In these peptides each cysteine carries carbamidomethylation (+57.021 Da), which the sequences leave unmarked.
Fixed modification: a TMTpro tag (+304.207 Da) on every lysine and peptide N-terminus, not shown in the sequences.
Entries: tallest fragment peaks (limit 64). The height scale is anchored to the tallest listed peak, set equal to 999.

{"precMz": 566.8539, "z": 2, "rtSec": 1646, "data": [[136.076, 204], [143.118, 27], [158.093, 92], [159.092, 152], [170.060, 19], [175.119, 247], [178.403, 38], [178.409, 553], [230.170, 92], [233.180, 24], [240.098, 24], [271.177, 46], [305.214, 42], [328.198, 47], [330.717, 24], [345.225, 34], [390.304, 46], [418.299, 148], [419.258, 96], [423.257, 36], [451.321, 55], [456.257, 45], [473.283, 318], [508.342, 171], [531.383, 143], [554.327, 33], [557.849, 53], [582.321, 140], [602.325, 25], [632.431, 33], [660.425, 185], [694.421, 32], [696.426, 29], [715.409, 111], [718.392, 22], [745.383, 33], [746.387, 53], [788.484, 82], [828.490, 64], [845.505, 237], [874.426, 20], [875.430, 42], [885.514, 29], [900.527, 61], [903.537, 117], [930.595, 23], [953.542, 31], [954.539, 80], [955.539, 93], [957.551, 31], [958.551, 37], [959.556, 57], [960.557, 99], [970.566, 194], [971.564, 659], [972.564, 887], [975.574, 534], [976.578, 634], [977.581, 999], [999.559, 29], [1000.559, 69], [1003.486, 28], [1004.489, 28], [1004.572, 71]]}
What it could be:
  LLEQGLR (prob. 0.65)
  LLEQGIR (prob. 0.35)
Observed mass: 1131.693 Da
Fragment matches, taking the likeliest candidate:
158.093 → y1-NH3
175.119 → y1
271.177 → y2-NH3
305.214 → tag ion
328.198 → y3-NH3
345.225 → y3
390.304 → a1
418.299 → b1
456.257 → y4-NH3
473.283 → y4
531.383 → b2
557.849 → parent-H2O++
602.325 → y5
632.431 → a3
660.425 → b3
715.409 → y6
788.484 → b4
845.505 → b5

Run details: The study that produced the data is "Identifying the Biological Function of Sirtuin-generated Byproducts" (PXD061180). The sample originates from Homo sapiens. Sample details: strain: HCT116; material: cell lysate; extract: soluble fraction after 48-58 °C heat gradient; multiplexed treatments: water control, O-acetyl-ADP-ribose, ADP-ribose, nicotinamide, NAD, AMP (1 mM each). Proteins were proteolysed with trypsin. Instrument: Orbitrap Fusion Lumos, HCD.